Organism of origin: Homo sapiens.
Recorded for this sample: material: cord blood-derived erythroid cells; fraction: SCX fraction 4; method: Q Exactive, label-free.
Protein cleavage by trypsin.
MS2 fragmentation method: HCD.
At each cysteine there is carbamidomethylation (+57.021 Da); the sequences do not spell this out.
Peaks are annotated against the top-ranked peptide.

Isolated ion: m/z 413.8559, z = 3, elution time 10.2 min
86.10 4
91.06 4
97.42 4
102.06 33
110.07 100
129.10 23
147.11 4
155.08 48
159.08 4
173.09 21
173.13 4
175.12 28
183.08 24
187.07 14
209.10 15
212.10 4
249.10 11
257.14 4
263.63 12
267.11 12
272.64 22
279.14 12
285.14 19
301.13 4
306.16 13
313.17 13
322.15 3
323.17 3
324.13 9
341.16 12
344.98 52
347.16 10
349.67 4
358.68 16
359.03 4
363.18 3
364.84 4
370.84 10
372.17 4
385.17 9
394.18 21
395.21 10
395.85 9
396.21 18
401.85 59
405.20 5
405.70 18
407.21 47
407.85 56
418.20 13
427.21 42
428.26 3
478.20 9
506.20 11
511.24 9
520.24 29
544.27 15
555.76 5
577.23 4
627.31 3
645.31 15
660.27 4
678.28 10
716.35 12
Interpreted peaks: 102.06 a1, 110.07 immonium H, 159.08 int. GE-CO, 173.09 a2, 175.12 y1, 183.08 b2-H2O, 187.07 int. GE, 209.10 int. HA, 249.10 int. EH-H2O, 263.63 y4-H2O++, 267.11 int. EH, 272.64 y4++, 306.16 y2, 324.13 int. GEH, 347.16 y9+++, 349.67 y6-H2O++, 358.68 y6++, 370.84 y10+++, 407.21 y3, 407.85 precursor-H2O+++, 418.20 y7-H2O++, 427.21 y7++, 506.20 b5-H2O, 511.24 y9-H2O++, 520.24 y9++, 544.27 y4, 555.76 y10++, 577.23 b6-H2O, 645.31 y5, 678.28 b7-H2O, 716.35 y6
Putative peptide: EAGEHATHTMR, 0.99
Modified residues: none
Chemical formula: C49H78N18O18S
Calculated mass: 1238.5462 Da
Intensity explained: 61%
Protein: Tripartite motif-containing protein 10 (TRIM10, Q9UDY6)
Organism: Homo sapiens
Observed mass: 1238.546 Da